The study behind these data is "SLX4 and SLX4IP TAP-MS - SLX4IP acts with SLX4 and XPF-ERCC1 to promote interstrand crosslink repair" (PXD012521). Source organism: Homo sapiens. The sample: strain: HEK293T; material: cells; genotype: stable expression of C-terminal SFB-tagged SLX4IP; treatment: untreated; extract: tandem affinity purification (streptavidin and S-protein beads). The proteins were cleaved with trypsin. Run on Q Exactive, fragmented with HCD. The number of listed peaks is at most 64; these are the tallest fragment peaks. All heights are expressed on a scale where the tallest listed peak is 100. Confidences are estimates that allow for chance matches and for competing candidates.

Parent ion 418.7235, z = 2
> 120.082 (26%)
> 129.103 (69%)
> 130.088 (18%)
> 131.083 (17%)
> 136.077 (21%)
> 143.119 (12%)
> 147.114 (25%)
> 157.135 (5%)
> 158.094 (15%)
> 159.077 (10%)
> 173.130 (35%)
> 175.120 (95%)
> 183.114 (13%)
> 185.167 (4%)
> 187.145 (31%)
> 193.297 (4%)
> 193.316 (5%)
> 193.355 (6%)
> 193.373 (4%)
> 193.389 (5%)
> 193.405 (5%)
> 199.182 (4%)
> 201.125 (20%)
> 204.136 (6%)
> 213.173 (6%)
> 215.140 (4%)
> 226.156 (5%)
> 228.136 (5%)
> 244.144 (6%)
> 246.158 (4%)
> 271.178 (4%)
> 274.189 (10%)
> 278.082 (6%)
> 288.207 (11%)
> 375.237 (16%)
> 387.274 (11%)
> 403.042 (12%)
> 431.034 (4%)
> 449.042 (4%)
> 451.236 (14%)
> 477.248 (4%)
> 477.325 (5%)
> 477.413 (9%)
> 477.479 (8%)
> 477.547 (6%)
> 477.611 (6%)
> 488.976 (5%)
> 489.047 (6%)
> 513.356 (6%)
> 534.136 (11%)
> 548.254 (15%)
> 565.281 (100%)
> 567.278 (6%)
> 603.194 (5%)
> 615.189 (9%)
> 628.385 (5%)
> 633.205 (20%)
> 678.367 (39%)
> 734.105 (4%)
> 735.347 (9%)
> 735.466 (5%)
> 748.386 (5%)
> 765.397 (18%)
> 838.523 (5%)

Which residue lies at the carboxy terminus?
The residue is arginine (R).

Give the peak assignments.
{"y1+ +R": 175.120, "y2+ +L": 288.207, "y3+ +M(+31.99)": 451.236, "y4+ +N": 565.281, "y5+ +I": 678.367, "y6+ +S": 765.397, "b2+ +AS": 159.077, "y1-NH3+": 158.094, "y2-NH3+": 271.178, "y4-NH3+": 548.254, "a2+": 131.083}

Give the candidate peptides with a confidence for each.
ASINM(+31.99)LR
Chance of being right: 90%
Other possibilities: none close

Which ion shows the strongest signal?
m/z 565.281 is identified as y4+, representing the last 4 residues (NMLR), charge 1+.

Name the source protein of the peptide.
Large ribosomal subunit protein uL30 (RPL7, P18124), residues 128 to 134.